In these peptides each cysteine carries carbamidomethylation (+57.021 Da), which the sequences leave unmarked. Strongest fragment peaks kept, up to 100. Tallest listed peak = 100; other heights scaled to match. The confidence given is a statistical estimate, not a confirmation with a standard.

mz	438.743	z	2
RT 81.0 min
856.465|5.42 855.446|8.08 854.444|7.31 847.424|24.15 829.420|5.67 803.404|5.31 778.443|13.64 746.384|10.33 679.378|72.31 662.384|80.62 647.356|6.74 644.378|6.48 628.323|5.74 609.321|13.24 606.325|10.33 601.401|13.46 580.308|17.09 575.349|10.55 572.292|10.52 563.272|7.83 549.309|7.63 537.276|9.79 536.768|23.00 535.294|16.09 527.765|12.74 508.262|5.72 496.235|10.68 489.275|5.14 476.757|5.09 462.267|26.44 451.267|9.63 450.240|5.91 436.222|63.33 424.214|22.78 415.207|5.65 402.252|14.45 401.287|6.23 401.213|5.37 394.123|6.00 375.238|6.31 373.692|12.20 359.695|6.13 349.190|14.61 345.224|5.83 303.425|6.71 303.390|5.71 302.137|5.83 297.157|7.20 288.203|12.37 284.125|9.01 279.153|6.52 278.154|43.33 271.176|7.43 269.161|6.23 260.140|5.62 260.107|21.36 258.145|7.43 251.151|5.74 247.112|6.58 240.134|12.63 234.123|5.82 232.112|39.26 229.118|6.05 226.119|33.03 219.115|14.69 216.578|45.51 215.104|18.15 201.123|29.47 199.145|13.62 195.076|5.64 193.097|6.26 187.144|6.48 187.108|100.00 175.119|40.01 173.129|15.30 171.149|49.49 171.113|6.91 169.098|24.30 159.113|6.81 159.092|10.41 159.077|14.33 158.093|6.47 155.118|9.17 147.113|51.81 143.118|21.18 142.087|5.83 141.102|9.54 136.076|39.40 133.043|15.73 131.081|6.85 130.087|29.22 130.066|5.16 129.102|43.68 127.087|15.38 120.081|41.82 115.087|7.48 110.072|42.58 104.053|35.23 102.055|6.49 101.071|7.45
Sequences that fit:
1. DVSLSSLR [99%]
Mods: none | Calculated mass: 875.4712 Da | Bonds covered: 6 of 7 | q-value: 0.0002 | Neutral mass: 875.471 Da | Residues whose order the peaks leave open: D1-V2
Assigned peaks:
175.119	y1
288.203	y2
375.238	y3
462.267	y4
575.349	y5
662.384	y6
215.104	b2
302.137	b3
158.093	y1-NH3
271.176	y2-NH3
644.378	y6-H2O
284.125	b3-H2O
187.108	a2
Further peaks fit a co-eluting peptide: CVVHIHTPAGAAVSAMK, 4+, precursor 437.98. Ions: y1 147.113, b2 260.107, y2 278.154, y3 349.190, y4 436.222, b4 496.235, y5 535.294, y6 606.325, b5 609.321, b7 847.424

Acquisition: Derived from Homo sapiens. Conditions of this sample: material: brain tissue; clinical group: idiopathic Parkinson's disease. The enzyme used for digestion was trypsin. Spectra were recorded on Q Exactive HF using HCD fragmentation.